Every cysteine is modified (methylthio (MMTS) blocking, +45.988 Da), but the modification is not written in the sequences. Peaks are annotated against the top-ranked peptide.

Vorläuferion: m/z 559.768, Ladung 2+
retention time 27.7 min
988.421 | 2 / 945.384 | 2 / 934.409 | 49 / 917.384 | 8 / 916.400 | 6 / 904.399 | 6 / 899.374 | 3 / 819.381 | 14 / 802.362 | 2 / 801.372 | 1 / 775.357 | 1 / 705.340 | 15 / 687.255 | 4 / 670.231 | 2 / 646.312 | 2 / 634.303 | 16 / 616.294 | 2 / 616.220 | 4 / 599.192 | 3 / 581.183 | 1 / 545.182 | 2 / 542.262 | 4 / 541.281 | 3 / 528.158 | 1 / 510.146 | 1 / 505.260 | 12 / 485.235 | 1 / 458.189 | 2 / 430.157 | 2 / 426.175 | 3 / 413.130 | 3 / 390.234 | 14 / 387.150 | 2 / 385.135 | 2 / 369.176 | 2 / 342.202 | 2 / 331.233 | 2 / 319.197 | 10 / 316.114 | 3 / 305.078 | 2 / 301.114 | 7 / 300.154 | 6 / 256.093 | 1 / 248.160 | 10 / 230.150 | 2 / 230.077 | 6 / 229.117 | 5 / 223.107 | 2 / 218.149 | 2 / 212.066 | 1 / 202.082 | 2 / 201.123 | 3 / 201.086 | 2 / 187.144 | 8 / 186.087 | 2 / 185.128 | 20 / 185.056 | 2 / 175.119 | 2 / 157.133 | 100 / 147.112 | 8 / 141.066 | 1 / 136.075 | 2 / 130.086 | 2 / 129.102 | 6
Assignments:
157.13,a2
934.41,y9
185.13,b2
634.30,y6
705.34,y7
390.23,y4
819.38,y8
505.26,y5
248.16,y2
319.20,y3
147.11,y1
917.38,y9-NH3
301.11,int. DNA
230.08,int. DN
129.10,y1-H2O
300.15,b3
916.40,y9-H2O
229.12,int. ID
201.12,int. ID-CO
316.11,int. AED
616.29,y6-H2O
430.16,int. DNAE
130.09,y1-NH3
387.15,int. AEDA
186.09,int. NA
201.09,int. AE
202.08,int. DN-CO
802.36,y8-NH3
230.15,y2-H2O
485.24,b5
801.37,y8-H2O
Suggested sequence: AIDNAEDAATK - confident
Molecular formula: C45H75N13O20; Theoretical neutral mass: 1117.5251 Da; Bond coverage: 9 of 10; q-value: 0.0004; Cleavage: one end was not made by the enzyme; Residues whose order the peaks leave open: A1-I2

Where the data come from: Sample species: Marchantia polymorpha. Protease for the digest: trypsin. Acquisition details: instrument Orbitrap Exploris 480, fragmentation HCD.